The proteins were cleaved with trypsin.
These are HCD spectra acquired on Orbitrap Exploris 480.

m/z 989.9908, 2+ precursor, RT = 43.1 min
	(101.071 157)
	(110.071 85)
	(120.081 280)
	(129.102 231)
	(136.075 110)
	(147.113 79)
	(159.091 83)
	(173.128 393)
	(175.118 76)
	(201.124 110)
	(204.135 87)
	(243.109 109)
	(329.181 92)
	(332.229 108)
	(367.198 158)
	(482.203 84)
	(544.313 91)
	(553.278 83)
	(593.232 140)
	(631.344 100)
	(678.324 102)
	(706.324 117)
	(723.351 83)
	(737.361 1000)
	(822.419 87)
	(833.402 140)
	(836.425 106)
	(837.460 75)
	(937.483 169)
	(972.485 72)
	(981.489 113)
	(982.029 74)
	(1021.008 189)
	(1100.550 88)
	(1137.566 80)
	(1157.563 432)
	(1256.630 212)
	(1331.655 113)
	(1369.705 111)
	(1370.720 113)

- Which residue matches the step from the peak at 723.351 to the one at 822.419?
  The interval measures 99.068 and matches valine (V), residue mass 99.068.

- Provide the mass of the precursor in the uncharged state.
  It comes to 1977.967 Da, via (m/z − 1.00728) × 2.

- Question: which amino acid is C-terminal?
  Lysine (K).

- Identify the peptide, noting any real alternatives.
  YGFNQLVGYTVPSWYGK [secure, 99%]

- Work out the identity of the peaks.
  101.071 -> Q immonium, 120.081 -> F immonium, 129.102 -> y1-H2O, 136.075 -> Y immonium, 147.113 -> y1, 159.091 -> W immonium, 173.128 -> int. TV-CO, 201.124 -> int. TV, 204.135 -> y2, 243.109 -> int. NQ, 367.198 -> y3, 482.203 -> b4, 553.278 -> y4, 593.232 -> b5-NH3, 706.324 -> b6-NH3, 723.351 -> b6, 737.361 -> y6, 822.419 -> b7, 836.425 -> y7, 937.483 -> y8, 1100.550 -> y9, 1157.563 -> y10, 1256.630 -> y11, 1369.705 -> y12, 1370.720 -> y12 iso1

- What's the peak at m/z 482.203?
  m/z 482.203 is labelled b4, which refers to the first 4 residues (YGFN), charge 1+.

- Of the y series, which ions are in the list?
  y1, y2, y3, y4, y6, y7, y8, y9, y10, y11 and y12.